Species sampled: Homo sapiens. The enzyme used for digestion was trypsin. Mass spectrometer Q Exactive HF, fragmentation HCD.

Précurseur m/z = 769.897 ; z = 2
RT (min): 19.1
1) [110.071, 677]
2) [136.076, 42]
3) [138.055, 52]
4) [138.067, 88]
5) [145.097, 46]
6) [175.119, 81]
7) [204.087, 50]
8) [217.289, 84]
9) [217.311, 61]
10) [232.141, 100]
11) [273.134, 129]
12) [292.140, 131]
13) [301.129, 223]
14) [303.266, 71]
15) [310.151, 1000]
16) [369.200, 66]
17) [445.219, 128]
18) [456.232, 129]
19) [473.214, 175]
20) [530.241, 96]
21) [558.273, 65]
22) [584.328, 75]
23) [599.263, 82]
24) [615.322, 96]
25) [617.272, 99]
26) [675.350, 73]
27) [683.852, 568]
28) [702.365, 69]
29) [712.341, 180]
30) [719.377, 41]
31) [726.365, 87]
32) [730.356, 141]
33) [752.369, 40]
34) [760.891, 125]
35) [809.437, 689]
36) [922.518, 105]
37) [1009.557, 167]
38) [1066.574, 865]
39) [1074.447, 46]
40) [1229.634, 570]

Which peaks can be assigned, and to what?
- y1, 175.119
- y2, 232.141
- y3, 369.200
- y4, 456.232
- y5, 584.328
- y7, 809.437
- y8, 922.518
- y9, 1009.557
- y10, 1066.574
- y11, 1229.634
- y11 2+, 615.322
- y12 2+, 683.852
- y13 2+, 719.377
- b3, 310.151
- b4, 473.214
- b5, 530.241
- b6, 617.272
- b7, 730.356
- y12-NH3 2+, 675.350
- b3-H2O, 292.140
- b6-H2O, 599.263
- b7-H2O, 712.341
- a2, 145.097
- a4, 445.219
- parent-H2O 2+, 760.891
- int HY-CO, 273.134
- int HY, 301.129
- H immonium, 110.071
- Y immonium, 136.076

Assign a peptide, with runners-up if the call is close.
TAHYGSLPQKSHGR
Conf.: 99%

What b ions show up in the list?
b3, b4, b5, b6 and b7.

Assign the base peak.
The ion at m/z 310.151 is b3, corresponding to the first 3 residues (TAH), charge 1+.

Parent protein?
Myelin basic protein (MBP, P02686), residues 200 to 213.

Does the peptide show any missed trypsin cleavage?
1 missed: after K10.